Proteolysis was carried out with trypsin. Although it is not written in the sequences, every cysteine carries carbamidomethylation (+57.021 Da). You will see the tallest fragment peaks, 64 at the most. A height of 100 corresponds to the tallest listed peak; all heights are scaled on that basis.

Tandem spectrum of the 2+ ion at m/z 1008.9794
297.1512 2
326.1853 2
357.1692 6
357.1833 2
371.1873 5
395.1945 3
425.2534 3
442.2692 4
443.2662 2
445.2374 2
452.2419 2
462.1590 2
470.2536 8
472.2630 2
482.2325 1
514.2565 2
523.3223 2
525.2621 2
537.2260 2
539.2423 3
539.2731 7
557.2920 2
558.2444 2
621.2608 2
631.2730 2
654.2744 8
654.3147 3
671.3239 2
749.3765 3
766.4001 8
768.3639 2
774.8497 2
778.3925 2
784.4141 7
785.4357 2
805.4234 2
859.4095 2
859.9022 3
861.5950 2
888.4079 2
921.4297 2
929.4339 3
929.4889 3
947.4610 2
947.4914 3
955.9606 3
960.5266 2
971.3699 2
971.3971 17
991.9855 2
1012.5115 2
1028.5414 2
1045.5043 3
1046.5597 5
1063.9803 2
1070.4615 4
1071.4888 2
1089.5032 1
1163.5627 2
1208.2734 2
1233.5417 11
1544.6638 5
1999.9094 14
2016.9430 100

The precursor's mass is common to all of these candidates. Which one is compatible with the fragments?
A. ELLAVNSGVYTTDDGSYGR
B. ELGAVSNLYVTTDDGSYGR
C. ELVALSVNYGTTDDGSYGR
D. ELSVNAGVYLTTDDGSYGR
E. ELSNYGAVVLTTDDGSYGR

B, namely ELGAVSNLYVTTDDGSYGR.

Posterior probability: 99%
Ion assignments: b4 = 371.1873; y3 = 395.1945; b5-H2O = 452.2419; b5 = 470.2536; y4 = 482.2325; b6-H2O = 539.2731; b6 = 557.2920; y6 = 654.2744; b7-NH3 = 654.3147; b7 = 671.3239; b8-H2O = 766.4001; b8 = 784.4141; y16++ = 859.4095; b9-H2O = 929.4889; b9 = 947.4914; y9 = 971.3971; b10-H2O = 1028.5414; b10 = 1046.5597; y10 = 1070.4615; y11 = 1233.5417; parent = 2016.9430